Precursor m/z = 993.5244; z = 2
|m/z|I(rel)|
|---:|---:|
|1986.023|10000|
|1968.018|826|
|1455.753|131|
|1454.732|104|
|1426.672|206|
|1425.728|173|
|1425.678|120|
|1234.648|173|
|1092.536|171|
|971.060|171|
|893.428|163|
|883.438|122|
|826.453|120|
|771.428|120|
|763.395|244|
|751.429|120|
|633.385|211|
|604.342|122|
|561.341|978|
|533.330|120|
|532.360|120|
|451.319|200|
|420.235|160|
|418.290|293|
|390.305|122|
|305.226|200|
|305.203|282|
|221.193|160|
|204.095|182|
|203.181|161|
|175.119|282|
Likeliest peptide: (+304.21)-LNTSSSSLESDSSLVR
Reliability: highly likely, 90%
Precursor error: +6.2 ppm | Cleavages seen: 6 of 15 | Measured neutral mass: 1985.034 Da | Residues the ladder does not order: N2-T3, S7-E9, S10-D11, S12-V15
Matched peaks: 1986.023 (precursor), 561.341 (y5), 418.290 (b1), 175.119 (y1), 763.395 (y7), 633.385 (b3), 1426.672 (b11 iso1), 1092.536 (y10), 390.305 (a1), 1425.678 (b11)

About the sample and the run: Derived from Arachis hypogaea. Experimental condition: run type: fraction series; material: shell; extract: high-pH reversed-phase peptide fraction; itraq channels: mixed treatment conditions. For digestion, trypsin was used. The instrument in this experiment was TripleTOF 5600.